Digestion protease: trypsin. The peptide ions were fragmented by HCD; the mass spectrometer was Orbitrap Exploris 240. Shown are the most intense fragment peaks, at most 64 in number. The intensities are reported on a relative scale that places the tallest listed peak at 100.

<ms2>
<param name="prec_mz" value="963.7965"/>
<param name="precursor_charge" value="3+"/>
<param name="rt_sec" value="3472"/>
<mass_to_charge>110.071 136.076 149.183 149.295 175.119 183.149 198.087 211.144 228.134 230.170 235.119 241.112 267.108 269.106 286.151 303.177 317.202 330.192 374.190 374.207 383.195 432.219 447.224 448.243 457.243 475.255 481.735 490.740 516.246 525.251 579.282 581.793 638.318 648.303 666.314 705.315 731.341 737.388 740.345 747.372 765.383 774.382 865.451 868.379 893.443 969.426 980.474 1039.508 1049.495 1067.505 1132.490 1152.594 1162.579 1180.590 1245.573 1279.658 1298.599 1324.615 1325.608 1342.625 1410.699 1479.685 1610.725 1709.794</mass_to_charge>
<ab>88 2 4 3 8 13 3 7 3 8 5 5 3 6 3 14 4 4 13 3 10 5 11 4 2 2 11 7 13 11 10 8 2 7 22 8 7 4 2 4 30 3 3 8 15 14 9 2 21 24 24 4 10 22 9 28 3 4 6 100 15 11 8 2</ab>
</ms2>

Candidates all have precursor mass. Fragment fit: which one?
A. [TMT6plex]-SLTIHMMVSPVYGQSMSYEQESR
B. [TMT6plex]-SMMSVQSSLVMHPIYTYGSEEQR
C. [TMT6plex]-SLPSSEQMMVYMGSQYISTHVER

B - [TMT6plex]-SMMSVQSSLVMHPIYTYGSEEQR. For the b and y ions, the match counts are 3 for A, 25 for B and 2 for C.

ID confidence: 99%
Ion assignments:
110.071	immonium H
136.076	immonium Y
175.119	y1
183.149	int. PI-28
211.144	int. PI
228.134	int. VQ
230.170	cleaved tag
235.119	int. HP
241.112	int. MH-28
269.106	int. MH
286.151	y2-17
303.177	y2
317.202	b1
374.207	int. PIY
432.219	y3
448.243	b2
475.255	int. PIYT
579.282	b3
638.318	a4
666.314	b4
705.315	y6
731.341	y12-18^2
737.388	a5
740.345	y12^2
747.372	b5-18
765.383	b5
774.382	b12^2
865.451	a6
868.379	y7
893.443	b6
969.426	y8
980.474	b7
1039.508	a8
1049.495	b8-18
1067.505	b8
1132.490	y9
1152.594	a9
1162.579	b9-18
1180.590	b9
1245.573	y10
1279.658	b10
1324.615	y11-18
1325.608	y11-17
1342.625	y11
1410.699	b11
1479.685	y12
1610.725	y13
1709.794	y14